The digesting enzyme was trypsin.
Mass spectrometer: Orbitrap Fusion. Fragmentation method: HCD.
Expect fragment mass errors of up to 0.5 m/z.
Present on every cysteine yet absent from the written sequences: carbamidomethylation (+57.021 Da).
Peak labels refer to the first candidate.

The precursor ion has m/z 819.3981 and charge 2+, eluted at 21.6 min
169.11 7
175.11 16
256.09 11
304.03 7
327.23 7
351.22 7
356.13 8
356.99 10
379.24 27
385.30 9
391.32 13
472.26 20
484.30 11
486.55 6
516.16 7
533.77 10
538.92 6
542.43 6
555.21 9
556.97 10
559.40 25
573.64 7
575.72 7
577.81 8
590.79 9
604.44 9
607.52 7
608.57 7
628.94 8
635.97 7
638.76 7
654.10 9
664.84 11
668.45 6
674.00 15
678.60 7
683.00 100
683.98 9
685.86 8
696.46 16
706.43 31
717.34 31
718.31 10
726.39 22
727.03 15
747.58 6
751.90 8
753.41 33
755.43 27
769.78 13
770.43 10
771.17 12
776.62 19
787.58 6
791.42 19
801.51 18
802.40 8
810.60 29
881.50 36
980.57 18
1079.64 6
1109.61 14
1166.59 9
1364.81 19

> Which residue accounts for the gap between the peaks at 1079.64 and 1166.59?
The gap amounts to 86.95; the matching residue is serine (S) at residue mass 87.03.

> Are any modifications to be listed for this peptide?
No, nothing to report.

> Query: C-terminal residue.
The residue is arginine (R).

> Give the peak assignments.
175.11 y1 +R, 472.26 y4 +PAE, 559.40 y5 +S, 696.46 y6 +H, 753.41 y7 +G, 881.50 y8 +Q, 980.57 y9 +V, 1109.61 y10 +E, 590.79 y11++ +A, 1364.81 y13 +PS, 683.00 y13++, 726.39 y14++ +S, 1079.64 b11, 1166.59 b12 +S, 542.43 y5-NH3, 674.00 y13-H2O++, 717.34 y14-H2O++, 169.11 b2-H2O, 810.60 p-H2O++

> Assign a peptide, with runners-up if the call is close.
1) VSSPSAEVQGHSPAER [0.99]

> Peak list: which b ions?
b11 and b12.